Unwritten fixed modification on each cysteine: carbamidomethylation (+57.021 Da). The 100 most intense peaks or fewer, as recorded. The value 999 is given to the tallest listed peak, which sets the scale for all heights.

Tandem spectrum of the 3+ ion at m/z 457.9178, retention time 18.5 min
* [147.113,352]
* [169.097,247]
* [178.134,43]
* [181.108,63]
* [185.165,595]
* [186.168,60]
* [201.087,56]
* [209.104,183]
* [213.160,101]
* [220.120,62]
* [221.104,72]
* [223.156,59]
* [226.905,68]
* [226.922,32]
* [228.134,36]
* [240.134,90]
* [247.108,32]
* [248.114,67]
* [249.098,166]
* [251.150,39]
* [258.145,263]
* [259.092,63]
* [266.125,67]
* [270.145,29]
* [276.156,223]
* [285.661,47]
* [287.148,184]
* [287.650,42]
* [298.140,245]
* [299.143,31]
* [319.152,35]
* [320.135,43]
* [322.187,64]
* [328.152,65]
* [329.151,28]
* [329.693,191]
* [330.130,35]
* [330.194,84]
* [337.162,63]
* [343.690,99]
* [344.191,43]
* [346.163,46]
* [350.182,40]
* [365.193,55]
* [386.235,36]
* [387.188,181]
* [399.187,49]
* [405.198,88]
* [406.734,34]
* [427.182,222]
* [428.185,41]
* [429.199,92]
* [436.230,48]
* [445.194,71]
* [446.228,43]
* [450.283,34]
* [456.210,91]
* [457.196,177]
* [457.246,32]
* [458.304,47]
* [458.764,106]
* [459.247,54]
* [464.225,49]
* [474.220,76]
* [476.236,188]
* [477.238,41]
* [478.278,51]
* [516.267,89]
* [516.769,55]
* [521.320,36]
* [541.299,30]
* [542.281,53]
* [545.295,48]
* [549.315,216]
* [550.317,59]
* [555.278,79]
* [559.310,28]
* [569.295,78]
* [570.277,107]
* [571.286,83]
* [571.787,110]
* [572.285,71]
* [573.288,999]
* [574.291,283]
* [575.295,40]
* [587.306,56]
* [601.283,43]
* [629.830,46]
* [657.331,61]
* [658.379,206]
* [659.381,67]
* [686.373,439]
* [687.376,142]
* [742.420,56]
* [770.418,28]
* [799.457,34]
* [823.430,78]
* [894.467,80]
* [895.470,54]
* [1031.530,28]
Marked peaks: y1 147.113; internal-PA 169.097; internal-HA-CO 181.108; a2 185.165; a2 13C 186.168; internal-AE 201.087; internal-HA 209.104; b2 213.160; internal-HI-CO 223.156; internal-VQ 228.134; internal-HI 251.150; y2-H2O 258.145; internal-EE 259.092; internal-QH 266.125; y2 276.156; y5++ 287.148; y5++ 13C 287.650; internal-PAE 298.140; internal-PAE 13C 299.143; internal-AHI 322.187; internal-AEE 330.130; internal-QHA 337.162; b6++ 343.690; b6++ 13C 344.191; internal-HAH 346.163; internal-VQH 365.193; y3-H2O 387.188; y3 405.198; internal-PAEE 427.182; internal-PAEE 13C 428.185; internal-VQHA 436.230; a4 450.283; internal-HAHI 459.247; internal-QHAH 474.220; y4 476.236; y4 13C 477.238; b4 478.278; y9++ 516.267; y9++ 13C 516.769; a5 521.320; b5 549.315; b5 13C 550.317; y5-H2O 555.278; y10-NH3++ 571.787; y10-NH3++ 13C 572.285; y5 573.288; y5 13C 574.291; y5 13C2 575.295; y11++ 629.830; a6 658.379; a6 13C 659.381; b6 686.373; b6 13C 687.376; b7 799.457; y7 823.430; y8 894.467; y8 13C 895.470; y9 1031.530
Potential peptides:
1) LVQHAHIPAEEK (almost certain)
Modifications: none | Explained intensity: 74% | Backbone bonds with an ion: 11 of 11 | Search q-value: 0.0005 | Neutral mass: 1370.732 Da | Order taken from the database: none

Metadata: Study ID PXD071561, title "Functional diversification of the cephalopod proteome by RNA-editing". The sample derives from Doryteuthis pealeii. For digestion, trypsin was used. Note that the data were acquired on Orbitrap Exploris 480 with HCD fragmentation.